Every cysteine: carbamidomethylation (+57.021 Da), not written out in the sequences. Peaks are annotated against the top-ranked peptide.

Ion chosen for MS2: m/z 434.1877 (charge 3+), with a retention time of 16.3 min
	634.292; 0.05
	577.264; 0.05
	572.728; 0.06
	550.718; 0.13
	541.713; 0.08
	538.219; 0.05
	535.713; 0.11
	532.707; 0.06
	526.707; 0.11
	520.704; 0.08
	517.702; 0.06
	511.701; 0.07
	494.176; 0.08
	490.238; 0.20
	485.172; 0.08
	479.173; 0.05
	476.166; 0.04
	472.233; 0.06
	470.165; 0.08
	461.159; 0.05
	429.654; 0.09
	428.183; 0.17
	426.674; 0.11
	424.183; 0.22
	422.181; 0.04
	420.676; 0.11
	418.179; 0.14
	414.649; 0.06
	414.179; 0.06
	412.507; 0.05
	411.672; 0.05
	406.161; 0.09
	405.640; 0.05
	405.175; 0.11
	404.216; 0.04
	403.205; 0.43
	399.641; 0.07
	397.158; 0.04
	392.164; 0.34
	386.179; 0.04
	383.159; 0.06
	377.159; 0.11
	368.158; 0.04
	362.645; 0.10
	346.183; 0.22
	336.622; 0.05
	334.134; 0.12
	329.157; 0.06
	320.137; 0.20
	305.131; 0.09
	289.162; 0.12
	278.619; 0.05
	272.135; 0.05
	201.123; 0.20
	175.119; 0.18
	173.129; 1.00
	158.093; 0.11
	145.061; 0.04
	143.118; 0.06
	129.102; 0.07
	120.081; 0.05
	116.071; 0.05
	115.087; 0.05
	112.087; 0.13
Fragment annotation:
m/z 175.119: y1 +R
m/z 289.162: y3 +GG
m/z 346.183: y4 +G
m/z 403.205: y5 +G
m/z 490.238: y6 +S
m/z 577.264: y7 +S
m/z 634.292: y8 +G
m/z 494.176: y11 2+ +E(ca)GE
m/z 550.718: y12 2+ +L
m/z 405.175: y13 3+ +L
m/z 201.123: b2 +SL
m/z 538.219: b5 +LE(ca)G
m/z 158.093: y1-NH3
m/z 272.135: y3-NH3
m/z 329.157: y4-NH3
m/z 386.179: y5-NH3
m/z 485.172: y11-H2O 2+
m/z 541.713: y12-H2O 2+
m/z 173.129: a2
m/z 428.183: parent-H2O 3+
m/z 145.061: internal GS
m/z 112.087: immonium R-NH3
Peptide: SLLEGEGSSGGGGR, carrying a calcium ion in place of two protons (+37.947 Da) at an undetermined site (high, 90%)
Protein: Keratin, type I cytoskeletal 10 (KRT10, P13645)
Species: Homo sapiens
Measured neutral mass: 1299.541 Da

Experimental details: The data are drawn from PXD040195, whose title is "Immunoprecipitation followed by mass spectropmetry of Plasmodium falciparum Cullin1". Sample: Plasmodium falciparum 3D7. Digestion enzyme: trypsin. Spectra were acquired by HCD fragmentation; the instrument was Q Exactive HF.